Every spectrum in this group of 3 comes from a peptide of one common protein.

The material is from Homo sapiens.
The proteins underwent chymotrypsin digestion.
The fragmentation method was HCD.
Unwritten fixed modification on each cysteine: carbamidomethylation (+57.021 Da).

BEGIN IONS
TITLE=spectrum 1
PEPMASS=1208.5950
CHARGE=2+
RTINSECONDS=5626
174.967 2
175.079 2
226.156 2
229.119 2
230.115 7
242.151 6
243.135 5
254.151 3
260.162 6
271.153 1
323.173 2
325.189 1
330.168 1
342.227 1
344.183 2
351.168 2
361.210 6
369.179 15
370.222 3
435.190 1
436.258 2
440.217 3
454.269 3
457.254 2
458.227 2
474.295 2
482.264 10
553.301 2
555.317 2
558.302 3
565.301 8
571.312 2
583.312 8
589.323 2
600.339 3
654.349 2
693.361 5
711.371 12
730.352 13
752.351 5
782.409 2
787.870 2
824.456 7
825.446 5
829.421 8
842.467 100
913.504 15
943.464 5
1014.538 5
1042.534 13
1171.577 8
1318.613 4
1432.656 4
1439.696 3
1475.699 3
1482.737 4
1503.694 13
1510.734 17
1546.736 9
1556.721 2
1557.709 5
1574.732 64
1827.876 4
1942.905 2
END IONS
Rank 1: RNVSTGDVNVEM[Oxidation]NAAPGVDLTQL, probability 99%
Fragment assignments: 260.162 y2, 361.210 y3, 474.295 y4, 589.323 y5, 842.467 y8, 913.504 y9, 271.153 b2, 370.222 b3, 457.254 b4, 558.302 b5, 730.352 b7, 829.421 b8, 943.464 b9, 1042.534 b10, 1171.577 b11, 1318.613 b12, 1432.656 b13, 1503.694 b14, 752.351 b14(2+), 1574.732 b15, 787.870 b15(2+), 1827.876 b18, 1942.905 b19, 242.151 y2-H2O, 243.135 y2-NH3, 344.183 y3-NH3, 571.312 y5-H2O, 824.456 y8-H2O, 825.446 y8-NH3, 1439.696 b14-CH4SO, 1510.734 b15-CH4SO, 1556.721 b15-H2O, 1557.709 b15-NH3, 342.227 a3, 1014.538 a10, 1475.699 a14, 1546.736 a15, 229.119 internal VE, 230.115 internal TQ, 254.151 internal PGV, 325.189 internal APGV, 330.168 internal DLT, 369.179 internal PGVD, 458.227 internal DLTQ, 482.264 internal PGVDL, 583.312 internal PGVDLT

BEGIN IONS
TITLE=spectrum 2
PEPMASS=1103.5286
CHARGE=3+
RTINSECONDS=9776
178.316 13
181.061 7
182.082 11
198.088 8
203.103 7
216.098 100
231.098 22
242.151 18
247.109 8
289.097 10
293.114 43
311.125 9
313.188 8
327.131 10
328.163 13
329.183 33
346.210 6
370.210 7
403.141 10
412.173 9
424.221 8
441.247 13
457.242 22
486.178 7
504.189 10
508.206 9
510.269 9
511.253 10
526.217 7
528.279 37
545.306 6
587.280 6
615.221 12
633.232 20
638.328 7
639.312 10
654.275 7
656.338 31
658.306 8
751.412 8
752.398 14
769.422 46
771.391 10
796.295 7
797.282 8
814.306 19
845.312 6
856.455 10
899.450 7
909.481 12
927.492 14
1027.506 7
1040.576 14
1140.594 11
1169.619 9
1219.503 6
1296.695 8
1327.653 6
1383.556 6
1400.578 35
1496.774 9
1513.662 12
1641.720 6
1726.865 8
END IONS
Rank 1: SQIQAQISALEEQLQQIRAETECQNTEY, probability 99%
Fragment assignments: 182.082 y1, 311.125 y2, 412.173 y3, 526.217 y4, 654.275 y5, 814.306 y6, 1400.578 y11, 1513.662 y12, 1641.720 y13, 216.098 b2, 329.183 b3, 457.242 b4, 528.279 b5, 656.338 b6, 769.422 b7, 856.455 b8, 927.492 b9, 1040.576 b10, 1169.619 b11, 293.114 y2-H2O, 508.206 y4-H2O, 796.295 y6-H2O, 797.282 y6-NH3, 1383.556 y11-NH3, 198.088 b2-H2O, 510.269 b5-H2O, 511.253 b5-NH3, 638.328 b6-H2O, 639.312 b6-NH3, 751.412 b7-H2O, 752.398 b7-NH3, 909.481 b9-H2O, 203.103 internal ET-CO, 231.098 internal ET, 242.151 internal QI, 289.097 internal CQ, 313.188 internal IQA, 328.163 internal QAQ, 370.210 internal QIQ, 403.141 internal CQN, 441.247 internal QIQA, 504.189 internal CQNT

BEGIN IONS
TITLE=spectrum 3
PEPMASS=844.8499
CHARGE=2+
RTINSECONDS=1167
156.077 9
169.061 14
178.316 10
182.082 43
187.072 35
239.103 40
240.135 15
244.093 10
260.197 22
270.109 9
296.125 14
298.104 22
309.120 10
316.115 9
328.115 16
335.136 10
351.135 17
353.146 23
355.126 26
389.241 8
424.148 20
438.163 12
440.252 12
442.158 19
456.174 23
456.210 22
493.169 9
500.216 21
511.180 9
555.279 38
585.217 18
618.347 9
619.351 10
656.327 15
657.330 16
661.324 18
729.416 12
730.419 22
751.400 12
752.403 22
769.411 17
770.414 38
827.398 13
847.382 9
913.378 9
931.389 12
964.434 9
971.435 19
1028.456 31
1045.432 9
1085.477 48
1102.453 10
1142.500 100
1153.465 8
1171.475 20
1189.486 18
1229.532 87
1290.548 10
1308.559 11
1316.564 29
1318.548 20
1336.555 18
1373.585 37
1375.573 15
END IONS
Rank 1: EGEGSSGGGGRGGGSFGGGY, probability 99%
Fragment assignments: 182.082 y1, 239.103 y2, 296.125 y3, 353.146 y4, 500.216 y5, 971.435 y11, 1028.456 y12, 1085.477 y13, 1142.500 y14, 1229.532 y15, 1316.564 y16, 1373.585 y17, 187.072 b2, 316.115 b3, 931.389 b11, 1045.432 b13, 1102.453 b14, 1189.486 b15, 1336.555 b16, 335.136 y4-H2O, 169.061 b2-H2O, 298.104 b3-H2O, 355.126 b4-H2O, 442.158 b5-H2O, 913.378 b11-H2O, 1171.475 b15-H2O, 1318.548 b16-H2O, 1375.573 b17-H2O, 1308.559 a16, 244.093 internal GEG

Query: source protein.
Keratin, type I cytoskeletal 10 (KRT10, P13645).

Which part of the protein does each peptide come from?
RNVSTGDVNVEMNAAPGVDLTQL (295-317), SQIQAQISALEEQLQQIRAETECQNTEY (405-432), EGEGSSGGGGRGGGSFGGGY (454-473).

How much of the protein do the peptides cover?
The protein has 584 residues and they cover 71 of them (12%).